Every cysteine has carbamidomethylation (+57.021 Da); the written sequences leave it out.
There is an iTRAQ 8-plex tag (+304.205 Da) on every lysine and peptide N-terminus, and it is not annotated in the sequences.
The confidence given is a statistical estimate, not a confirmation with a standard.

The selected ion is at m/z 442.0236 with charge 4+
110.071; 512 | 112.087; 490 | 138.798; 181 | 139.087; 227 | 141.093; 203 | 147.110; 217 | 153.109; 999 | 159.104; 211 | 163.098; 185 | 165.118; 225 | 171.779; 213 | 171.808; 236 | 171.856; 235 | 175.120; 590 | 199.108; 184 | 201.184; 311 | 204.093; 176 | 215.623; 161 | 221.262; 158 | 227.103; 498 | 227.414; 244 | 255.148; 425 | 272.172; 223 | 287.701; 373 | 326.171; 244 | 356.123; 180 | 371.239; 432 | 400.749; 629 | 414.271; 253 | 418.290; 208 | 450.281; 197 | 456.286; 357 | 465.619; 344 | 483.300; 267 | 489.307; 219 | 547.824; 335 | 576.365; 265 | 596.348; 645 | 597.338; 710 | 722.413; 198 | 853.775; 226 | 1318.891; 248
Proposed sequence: LRPEVLRPEVPR, firm, 99%
Molecular formula: C72[13C]7H137N24[15N]O20
Intensity explained: 53%
Bond coverage: 9 of 11
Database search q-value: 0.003
Stretches of unproven order: L6-R7, P8-E9
Interpreted peaks:
110.071; 512 (unassigned) | 112.087; 490 (imm R-NH3) | 138.798; 181 (unassigned) | 139.087; 227 (unassigned) | 141.093; 203 (unassigned) | 147.110; 217 (unassigned) | 153.109; 999 (unassigned) | 159.104; 211 (unassigned) | 163.098; 185 (unassigned) | 165.118; 225 (unassigned) | 171.779; 213 (unassigned) | 171.808; 236 (unassigned) | 171.856; 235 (unassigned) | 175.120; 590 (y1) | 199.108; 184 (int(PE-CO)) | 201.184; 311 (unassigned) | 204.093; 176 (unassigned) | 215.623; 161 (unassigned) | 221.262; 158 (unassigned) | 227.103; 498 (int(PE)) | 227.414; 244 (unassigned) | 255.148; 425 (y2-NH3) | 272.172; 223 (y2) | 287.701; 373 (b2++) | 326.171; 244 (int(PEV)) | 356.123; 180 (unassigned) | 371.239; 432 (y3) | 400.749; 629 (b4++) | 414.271; 253 (unassigned) | 418.290; 208 (b1) | 450.281; 197 (b5++) | 456.286; 357 (unassigned) | 465.619; 344 (b9+++) | 483.300; 267 (y8++) | 489.307; 219 (unassigned) | 547.824; 335 (y9++) | 576.365; 265 (b7-NH3++) | 596.348; 645 (y10++) | 597.338; 710 (y5) | 722.413; 198 (unassigned) | 853.775; 226 (unassigned) | 1318.891; 248 (unassigned)

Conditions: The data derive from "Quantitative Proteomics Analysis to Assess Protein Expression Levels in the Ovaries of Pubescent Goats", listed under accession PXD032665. The analysed material came from Capra hircus. Sample details: strain: Anhui white goat; material: ovary; itraq mix: prepubertal and pubertal ovaries. Proteins were cut into peptides with trypsin. Acquired on Q Exactive HF.